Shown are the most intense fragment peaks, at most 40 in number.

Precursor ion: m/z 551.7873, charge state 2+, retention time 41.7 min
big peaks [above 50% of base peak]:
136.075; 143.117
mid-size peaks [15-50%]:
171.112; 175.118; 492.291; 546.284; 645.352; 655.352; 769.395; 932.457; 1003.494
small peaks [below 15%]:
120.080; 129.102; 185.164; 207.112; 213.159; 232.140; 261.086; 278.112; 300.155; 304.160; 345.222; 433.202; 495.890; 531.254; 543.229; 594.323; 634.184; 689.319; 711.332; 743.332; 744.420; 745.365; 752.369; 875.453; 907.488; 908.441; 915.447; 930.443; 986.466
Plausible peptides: {"VAYNYFLGR": 0.99}
Modified residues: none
Elemental formula: C53H75N13O13
Calculated mass: 1101.5607 Da
Precursor mass error: -0.6 ppm
Intensity explained: 68%
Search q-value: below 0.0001
Source protein: PCI domain-containing protein 2 homolog (C27F2.10, Q95QU0)
Location: 222-230
Taxon: Caenorhabditis elegans
Order not shown by the fragments: none
What each peak is:
- 136.075: immonium Y
- 143.117: a2
- 932.457: y7
- 769.395: y6
- 655.352: y5
- 171.112: b2
- 1003.494: y8
- 492.291: y4
- 175.118: y1
- 345.222: y3
- 278.112: internal YN
- 232.140: y2
- 120.080: immonium F
- 752.369: y6-NH3
- 986.466: y8-NH3

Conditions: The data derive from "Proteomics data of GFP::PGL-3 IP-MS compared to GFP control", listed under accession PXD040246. The sample originates from Caenorhabditis elegans. Recorded for this sample: material: embryos; treatment: heat stress (26 °C); extract: GFP-Trap immunoprecipitation. The digest was prepared with trypsin. Setup: Orbitrap Exploris 480, HCD.